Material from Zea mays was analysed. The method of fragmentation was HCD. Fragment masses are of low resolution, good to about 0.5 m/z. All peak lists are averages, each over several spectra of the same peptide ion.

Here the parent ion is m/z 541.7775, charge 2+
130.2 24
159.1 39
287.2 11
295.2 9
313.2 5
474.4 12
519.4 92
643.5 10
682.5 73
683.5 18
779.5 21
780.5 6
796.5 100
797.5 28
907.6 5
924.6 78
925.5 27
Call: ASGANYSSVVK
Est. probability: 0.90
Mods: none
Chemical formula: C46H75N13O17
Calculated mass: 1081.5404 Da
Backbone bonds with an ion: 4 of 10
Order not fixed by the main ion series: A1-S2, G3-A4, S7-K11
Ion assignments:
130.2 24 y1-NH3
159.1 39 b2
287.2 11 b4
295.2 9 ?
313.2 5 ?
474.4 12 ?
519.4 92 y5
643.5 10 ?
682.5 73 y6
683.5 18 y6 isotope
779.5 21 y7-NH3
780.5 6 y7-NH3 isotope
796.5 100 y7
797.5 28 y7 isotope
907.6 5 y9-NH3
924.6 78 y9
925.5 27 y9 isotope